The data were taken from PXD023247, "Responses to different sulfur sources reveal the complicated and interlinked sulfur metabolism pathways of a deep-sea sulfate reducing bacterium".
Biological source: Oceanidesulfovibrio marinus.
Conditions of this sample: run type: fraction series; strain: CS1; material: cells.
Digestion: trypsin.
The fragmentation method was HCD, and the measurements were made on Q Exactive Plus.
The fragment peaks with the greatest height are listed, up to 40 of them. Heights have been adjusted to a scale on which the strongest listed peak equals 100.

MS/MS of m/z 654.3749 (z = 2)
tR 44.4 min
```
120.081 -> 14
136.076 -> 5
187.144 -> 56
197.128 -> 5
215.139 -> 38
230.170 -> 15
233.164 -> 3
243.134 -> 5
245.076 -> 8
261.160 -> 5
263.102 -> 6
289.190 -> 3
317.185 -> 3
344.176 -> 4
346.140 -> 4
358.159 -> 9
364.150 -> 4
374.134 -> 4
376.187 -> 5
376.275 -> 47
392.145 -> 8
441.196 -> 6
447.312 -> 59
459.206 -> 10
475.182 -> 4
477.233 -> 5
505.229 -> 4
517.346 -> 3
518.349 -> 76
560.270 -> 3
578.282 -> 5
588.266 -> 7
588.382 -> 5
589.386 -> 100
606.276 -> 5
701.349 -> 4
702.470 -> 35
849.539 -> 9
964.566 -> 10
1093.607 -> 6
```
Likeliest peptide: TLEDFLAAAK(+229.16) - 99%
Calculated mass: 1306.7336 Da; Precursor error: +1.3 ppm; Matched intensity: 93%; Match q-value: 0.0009; Species: Oceanidesulfovibrio marinus; Neutral mass: 1306.735 Da
Matched peaks: 120.081 = immonium F | 187.144 = a2 | 197.128 = b2-H2O | 215.139 = b2 | 230.170 = intact tag | 233.164 = internal-FL-CO | 243.134 = internal-LE | 245.076 = internal-ED | 261.160 = internal-FL | 263.102 = internal-DF | 358.159 = internal-LED | 374.134 = internal-EDF-H2O | 376.187 = internal-DFL | 376.275 = y1 | 392.145 = internal-EDF | 441.196 = b4-H2O | 447.312 = y2 | 459.206 = b4 | 505.229 = internal-LEDF | 518.349 = y3 | 578.282 = a5 | 588.266 = b5-H2O | 589.386 = y4 | 606.276 = b5 | 701.349 = b6-H2O | 702.470 = y5 | 849.539 = y6 | 964.566 = y7 | 1093.607 = y8